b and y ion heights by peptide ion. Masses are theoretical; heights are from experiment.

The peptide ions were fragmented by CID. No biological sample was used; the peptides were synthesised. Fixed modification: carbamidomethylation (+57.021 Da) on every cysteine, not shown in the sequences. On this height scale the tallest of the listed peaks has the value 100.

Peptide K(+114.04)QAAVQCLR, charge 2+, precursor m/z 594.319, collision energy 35
    175.119 <2.0> [y1]
    257.143 <2.0> [b4 2+]
    288.203 <4.0> [y2]
    370.706 <1.0> [b6 2+]
    371.204 <21.0> [b2]
    373.703 <1.0> [y6 2+]
    442.241 <24.0> [b3]
    448.234 <19.0> [y3]
    450.721 <2.0> [b7 2+]
    473.250 <3.0> [y8 2+]
    507.263 <1.0> [b8 2+]
    513.278 <16.0> [b4]
    576.292 <55.0> [y4]
    612.346 <18.0> [b5]
    675.361 <30.0> [y5]
    740.405 <9.0> [b6]
    746.398 <43.0> [y6]
    817.435 <100.0> [y7]
    900.436 <4.0> [b7]
    945.493 <8.0> [y8]
    1013.520 <8.0> [b8]

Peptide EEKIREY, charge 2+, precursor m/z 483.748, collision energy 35
    354.706 <40.0> [y5 2+]
    393.211 <100.0> [b6 2+]
    419.227 <60.0> [y6 2+]
    467.225 <40.0> [y3]
    580.309 <40.0> [y4]

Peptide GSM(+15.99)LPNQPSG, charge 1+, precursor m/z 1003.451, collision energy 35
    388.183 <3.0> [y4]
    405.180 <4.0> [b4]
    502.226 <3.0> [y5]
    599.278 <100.0> [y6]
    616.276 <6.0> [b6]
    712.362 <24.0> [y7]
    744.334 <98.0> [b7]
    841.387 <6.0> [b8]
    859.398 <10.0> [y8]
    928.419 <11.0> [b9]

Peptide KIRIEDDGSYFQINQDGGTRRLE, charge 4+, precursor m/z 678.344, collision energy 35
    242.186 <2.0> [b2]
    320.711 <1.0> [b5 2+]
    338.845 <1.0> [b9 3+]
    378.224 <9.0> [b6 2+]
    382.527 <1.0> [y10 3+]
    394.722 <50.0> [y7 2+]
    398.287 <2.0> [b3]
    417.246 <3.0> [y3]
    435.738 <10.0> [b7 2+]
    442.223 <1.0> [b11 3+]
    452.236 <3.0> [y8 2+]
    462.908 <3.0> [y12 3+]
    464.248 <3.0> [b8 2+]
    484.909 <4.0> [b12 3+]
    507.764 <14.0> [b9 2+]
    511.371 <2.0> [b4]
    511.930 <17.0> [y13 3+]
    516.265 <8.0> [y9 2+]
    560.618 <2.0> [b14 3+]
    566.285 <19.0> [y14 3+]
    573.347 <49.0> [y4]
    589.296 <32.0> [b10 2+]
    595.296 <4.0> [y15 3+]
    603.304 <2.0> [b15 3+]
    614.303 <3.0> [y16 3+]
    629.829 <78.0> [y11 2+]
    640.414 <9.0> [b5]
    641.646 <7.0> [b16 3+]
    652.645 <2.0> [y17 3+]
    660.653 <9.0> [b17 3+]
    662.830 <28.0> [b11 2+]
    693.858 <100.0> [y12 2+]
    713.343 <2.0> [b19 3+]
    726.859 <26.0> [b12 2+]
    731.416 <1.0> [y6]
    755.441 <5.0> [b6]
    765.377 <3.0> [b20 3+]
    767.392 <87.0> [y13 2+]
    771.696 <3.0> [y20 3+]
    783.402 <17.0> [b13 2+]
    788.437 <17.0> [y7]
    817.411 <2.0> [b21 3+]
    823.730 <11.0> [y21 3+]
    840.423 <6.0> [b14 2+]
    848.924 <49.0> [y14 2+]
    861.425 <18.0> [y22 3+]
    870.468 <7.0> [b7]
    892.440 <13.0> [y15 2+]
    903.464 <3.0> [y8]
    904.452 <4.0> [b15 2+]
    920.950 <19.0> [y16 2+]
    927.489 <6.0> [b8]
    961.966 <21.0> [b16 2+]
    978.464 <22.0> [y17 2+]
    1014.521 <8.0> [b9]
    1031.523 <1.0> [y9]
    1035.977 <4.0> [y18 2+]
    1177.585 <10.0> [b10]
    1324.653 <2.0> [b11]

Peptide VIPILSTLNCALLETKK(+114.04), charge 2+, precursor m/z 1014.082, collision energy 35
    389.251 <3.0> [y2]
    423.297 <3.0> [b4]
    490.298 <8.0> [y3]
    536.381 <2.0> [b5]
    619.341 <8.0> [y4]
    724.460 <2.0> [b7]
    732.425 <10.0> [y5]
    802.937 <5.0> [y13 2+]
    837.544 <3.0> [b8]
    845.509 <4.0> [y6]
    908.006 <100.0> [y15 2+]
    916.546 <5.0> [y7]
    951.587 <2.0> [b9]
    964.548 <3.0> [y16 2+]
    1076.577 <6.0> [y8]
    1111.618 <2.0> [b10]
    1182.655 <3.0> [b11]
    1190.620 <15.0> [y9]
    1295.739 <4.0> [b12]
    1303.704 <7.0> [y10]
    1404.752 <6.0> [y11]
    1408.823 <4.0> [b13]
    1491.784 <12.0> [y12]
    1537.866 <3.0> [b14]
    1604.868 <4.0> [y13]
    1638.913 <1.0> [b15]
    1767.008 <1.0> [b16]
    1815.004 <2.0> [y15]

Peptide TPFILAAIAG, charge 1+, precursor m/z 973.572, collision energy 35
    572.344 <3.0> [b5]
    643.381 <8.0> [b6]
    714.419 <41.0> [b7]
    827.503 <100.0> [b8]
    898.540 <92.0> [b9]

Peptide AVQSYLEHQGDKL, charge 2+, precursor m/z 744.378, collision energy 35
    260.197 <14.3> [y2]
    299.171 <12.7> [b3]
    375.224 <6.3> [y3]
    386.203 <11.1> [b4]
    432.245 <25.4> [y4]
    464.730 <3.2> [b8 2+]
    470.248 <3.2> [y8 2+]
    549.267 <7.9> [b5]
    551.780 <1.6> [y9 2+]
    557.270 <1.6> [b10 2+]
    560.304 <31.7> [y5]
    595.296 <25.4> [y10 2+]
    614.783 <6.3> [b11 2+]
    659.325 <69.8> [y11 2+]
    662.351 <20.6> [b6]
    678.831 <47.6> [b12 2+]
    697.363 <71.4> [y6]
    708.859 <27.0> [y12 2+]
    791.393 <12.7> [b7]
    826.405 <63.5> [y7]
    928.452 <46.0> [b8]
    939.489 <100.0> [y8]
    1056.511 <41.3> [b9]
    1102.553 <47.6> [y9]
    1113.532 <12.7> [b10]
    1189.585 <73.0> [y10]
    1228.559 <65.1> [b11]
    1317.643 <14.3> [y11]

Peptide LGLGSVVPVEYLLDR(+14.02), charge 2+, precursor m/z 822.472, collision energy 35
    341.218 <1.0> [b4]
    509.782 <15.0> [y8 2+]
    527.319 <6.0> [b6]
    530.330 <1.0> [y4]
    608.850 <20.0> [y10 2+]
    626.387 <13.0> [b7]
    693.393 <2.0> [y5]
    737.419 <2.0> [y13 2+]
    1018.557 <100.0> [y8]
    1117.625 <56.0> [y9]
    1216.694 <6.0> [y10]
    1303.726 <4.0> [y11]
    1360.747 <2.0> [y12]

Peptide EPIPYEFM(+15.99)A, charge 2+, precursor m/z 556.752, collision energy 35
    227.103 <5.4> [b2]
    237.090 <18.9> [y2]
    340.187 <10.8> [b3]
    384.159 <35.1> [y3]
    437.239 <5.4> [b4]
    513.201 <100.0> [y4]
    600.303 <10.8> [b5]
    729.345 <21.6> [b6]
    773.317 <37.8> [y6]
    876.414 <40.5> [b7]
    886.401 <10.8> [y7]
    983.454 <2.7> [y8]
    1023.449 <10.8> [b8]

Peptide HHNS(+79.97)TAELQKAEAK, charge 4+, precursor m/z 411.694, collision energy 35
    130.394 <10.0> [b3 3+]
    138.066 <2.0> [b2 2+]
    147.113 <12.0> [y1]
    182.780 <17.0> [y5 3+]
    186.060 <8.0> [b4 3+]
    195.088 <28.0> [b3 2+]
    209.618 <2.0> [y4 2+]
    218.150 <83.0> [y2]
    219.743 <10.0> [b5 3+]
    225.466 <10.0> [y6 3+]
    243.422 <2.0> [b6 3+]
    263.161 <2.0> [y7 3+]
    273.666 <8.0> [y5 2+]
    275.125 <27.0> [b2]
    278.587 <13.0> [b4 2+]
    286.436 <6.0> [b7 3+]
    306.175 <4.0> [y8 3+]
    324.131 <1.0> [b8 3+]
    329.111 <39.0> [b5 2+]
    329.854 <6.0> [y9 3+]
    337.695 <4.0> [y6 2+]
    347.193 <2.0> [y3]
    363.536 <11.0> [y10 3+]
    364.629 <27.0> [b6 2+]
    366.817 <11.0> [b9 3+]
    389.168 <19.0> [b3]
    394.237 <75.0> [y7 2+]
    418.230 <22.0> [y4]
    419.203 <10.0> [y11 3+]
    429.151 <50.0> [b7 2+]
    433.194 <7.0> [b11 3+]
    457.217 <36.0> [y12 3+]
    458.759 <48.0> [y8 2+]
    476.209 <100.0> [b12 3+]
    485.693 <44.0> [b8 2+]
    494.277 <83.0> [y9 2+]
    499.888 <7.0> [b13 3+]
    502.903 <57.0> [y13 3+]
    544.801 <49.0> [y10 2+]
    546.325 <15.0> [y5]
    549.722 <17.0> [b9 2+]
    556.166 <1.0> [b4]
    613.769 <2.0> [b10 2+]
    628.300 <6.0> [y11 2+]
    649.288 <12.0> [b11 2+]
    657.214 <8.0> [b5]
    674.383 <2.0> [y6]
    685.322 <3.0> [y12 2+]
    713.809 <8.0> [b12 2+]
    728.251 <4.0> [b6]
    857.294 <3.0> [b7]
    970.378 <2.0> [b8]

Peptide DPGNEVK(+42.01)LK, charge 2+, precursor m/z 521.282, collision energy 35
    213.087 <8.0> [b2]
    260.197 <11.0> [y2]
    270.108 <7.0> [b3]
    384.151 <13.0> [b4]
    415.243 <5.0> [y7 2+]
    430.302 <27.0> [y3]
    463.769 <40.0> [y8 2+]
    513.194 <100.0> [b5]
    529.371 <32.0> [y4]
    612.262 <14.0> [b6]
    658.413 <27.0> [y5]
    772.456 <19.0> [y6]
    782.368 <14.0> [b7]
    829.478 <30.0> [y7]
    895.452 <21.0> [b8]

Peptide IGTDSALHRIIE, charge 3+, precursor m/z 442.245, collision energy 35
    148.060 <4.0> [y1]
    171.113 <6.1> [b2]
    261.145 <3.0> [y2]
    272.160 <2.0> [b3]
    334.198 <8.1> [y5 2+]
    374.229 <2.0> [y3]
    387.187 <12.1> [b4]
    390.740 <2.0> [y6 2+]
    398.203 <9.1> [b8 2+]
    426.259 <2.0> [y7 2+]
    469.775 <16.2> [y8 2+]
    476.254 <3.0> [b9 2+]
    527.288 <9.1> [y9 2+]
    530.330 <3.0> [y4]
    532.796 <13.1> [b10 2+]
    545.257 <2.0> [b6]
    577.812 <55.6> [y10 2+]
    589.338 <11.1> [b11 2+]
    606.323 <100.0> [y11 2+]
    667.389 <5.1> [y5]
    780.473 <1.0> [y6]

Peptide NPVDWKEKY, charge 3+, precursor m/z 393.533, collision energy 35
    182.081 <2.0> [y1]
    212.103 <2.0> [b2]
    377.200 <100.0> [y5 2+]
    426.198 <25.0> [b4]
    434.714 <2.0> [y6 2+]
    439.219 <2.0> [y3]
    484.248 <8.0> [y7 2+]
    532.774 <18.0> [y8 2+]